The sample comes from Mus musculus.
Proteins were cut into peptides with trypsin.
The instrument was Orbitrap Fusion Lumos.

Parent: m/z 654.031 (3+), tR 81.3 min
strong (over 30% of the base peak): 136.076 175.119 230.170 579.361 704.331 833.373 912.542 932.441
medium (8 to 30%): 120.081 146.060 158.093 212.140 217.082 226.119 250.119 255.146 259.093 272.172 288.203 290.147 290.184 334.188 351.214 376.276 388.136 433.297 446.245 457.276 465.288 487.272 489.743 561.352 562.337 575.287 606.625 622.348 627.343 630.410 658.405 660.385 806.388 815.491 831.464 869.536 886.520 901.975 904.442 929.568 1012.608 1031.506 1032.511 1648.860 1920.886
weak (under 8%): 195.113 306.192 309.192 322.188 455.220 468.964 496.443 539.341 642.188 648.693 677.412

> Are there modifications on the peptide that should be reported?
Yes, the following: a TMT 6/10/11-plex tag on the N-terminus.

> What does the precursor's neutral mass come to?
Neutral mass: 1959.071 Da; formula: (m/z − 1.00728) × 3.

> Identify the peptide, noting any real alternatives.
#1 [TMT6plex]-SEEEEVVPPRPPLPR | 99%

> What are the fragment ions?
| m/z | ion |
|---|---|
| 833.37 | b5 |
| 175.12 | y1 |
| 912.54 | y8-NH3 |
| 230.17 | intact tag |
| 932.44 | b6 |
| 579.36 | y5 |
| 704.33 | b4 |
| 465.29 | y8²⁺ |
| 815.49 | y7-NH3 |
| 929.57 | y8 |
| 575.29 | b3 |
| 1032.51 | b7 M+1 |
| 1031.51 | b7 |
| 259.09 | EE internal |
| 446.25 | b2 |
| 351.21 | PPR internal |
| 255.15 | y2-NH3 |
| 272.17 | y2 |
| 158.09 | y1-NH3 |
| 388.14 | EEE internal |
| 562.34 | y5-NH3 |
| 658.41 | PPRPPL internal |
| 904.44 | a6 |
| 561.35 | PRPPL internal |
| 290.18 | y5²⁺ |
| 195.11 | PP internal |

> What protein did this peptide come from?
Pleckstrin homology domain containing, family A member 5 (Plekha5, E9Q6H8), residues 902 to 916.

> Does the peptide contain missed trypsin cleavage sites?
Zero missed sites.

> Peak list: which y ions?
y1, y2, y5 and y8.

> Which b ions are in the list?
b2, b3, b4, b5, b6 and b7.